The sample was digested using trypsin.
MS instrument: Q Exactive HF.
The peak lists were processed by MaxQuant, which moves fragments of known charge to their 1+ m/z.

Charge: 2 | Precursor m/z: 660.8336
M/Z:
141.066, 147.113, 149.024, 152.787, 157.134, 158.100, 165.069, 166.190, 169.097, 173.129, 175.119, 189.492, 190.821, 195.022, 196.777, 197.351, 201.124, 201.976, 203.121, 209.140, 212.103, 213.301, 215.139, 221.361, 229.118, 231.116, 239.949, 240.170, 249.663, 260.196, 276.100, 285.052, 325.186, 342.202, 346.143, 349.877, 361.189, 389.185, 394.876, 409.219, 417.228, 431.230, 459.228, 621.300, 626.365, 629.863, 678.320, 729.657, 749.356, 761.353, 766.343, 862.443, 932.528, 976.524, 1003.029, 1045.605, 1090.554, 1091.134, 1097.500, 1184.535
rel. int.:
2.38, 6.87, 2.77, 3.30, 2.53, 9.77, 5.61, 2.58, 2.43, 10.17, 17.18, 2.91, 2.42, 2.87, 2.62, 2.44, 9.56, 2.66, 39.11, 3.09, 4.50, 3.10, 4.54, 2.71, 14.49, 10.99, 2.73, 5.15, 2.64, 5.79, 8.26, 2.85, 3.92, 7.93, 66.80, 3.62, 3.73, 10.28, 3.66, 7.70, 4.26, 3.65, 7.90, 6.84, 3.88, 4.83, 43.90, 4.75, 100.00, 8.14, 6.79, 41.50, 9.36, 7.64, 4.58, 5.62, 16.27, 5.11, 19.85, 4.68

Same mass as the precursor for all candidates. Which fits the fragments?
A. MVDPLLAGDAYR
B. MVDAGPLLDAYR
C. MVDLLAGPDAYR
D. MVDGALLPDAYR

(C)

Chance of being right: 99%
Annotation: 175.119 [y(1)]; 409.219 [y(3)]; 621.300 [y(5)]; 678.320 [y(6)]; 749.356 [y(7)]; 862.443 [y(8)]; 1090.554 [y(10)]; 231.116 [b(2)]; 346.143 [b(3)]; 459.228 [b(4)]; 203.121 [a(2)]; 431.230 [a(4)]; 201.124 [int. DL-CO]; 229.118 [int. DL]; 342.202 [int. DLL]